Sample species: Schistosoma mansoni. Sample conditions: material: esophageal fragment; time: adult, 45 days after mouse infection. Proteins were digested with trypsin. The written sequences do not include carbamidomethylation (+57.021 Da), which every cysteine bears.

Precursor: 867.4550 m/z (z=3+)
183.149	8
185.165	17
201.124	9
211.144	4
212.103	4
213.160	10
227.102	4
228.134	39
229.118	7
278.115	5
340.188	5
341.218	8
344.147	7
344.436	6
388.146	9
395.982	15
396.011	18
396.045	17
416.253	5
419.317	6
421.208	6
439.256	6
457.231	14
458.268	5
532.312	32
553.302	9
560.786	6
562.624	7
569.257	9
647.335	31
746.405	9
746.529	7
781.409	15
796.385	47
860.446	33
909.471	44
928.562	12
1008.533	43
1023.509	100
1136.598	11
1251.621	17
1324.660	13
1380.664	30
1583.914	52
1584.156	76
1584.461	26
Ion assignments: 185.165: LV-28 internal, 201.124: ID-28 internal, 212.103: NP internal, 213.160: LV internal, 227.102: PE internal, 228.134: b2, 229.118: ID internal, 278.115: YN internal, 340.188: PEL internal, 341.218: b3, 344.147: VED internal, 388.146: DSNA internal, 439.256: PELV internal, 457.231: LVED internal, 532.312: y5, 647.335: y6, 746.405: y7, 796.385: b7, 860.446: y8, 909.471: b8, 1008.533: b9, 1023.509: y9, 1136.598: y10, 1251.621: y11, 1380.664: y12
Proposed peptide: VQIDNPELVLVEDIYNVDSNAIK
Assignment confidence: 0.99
PTMs: none | Elemental formula: C115H186N28O40 | Precursor error: +1.9 ppm | Backbone bonds with an ion: 13 of 22 | Precursor neutral mass: 2599.343 Da | Order not fixed by the main ion series: V1-Q2, D4-E7, L10-V11, S19-K23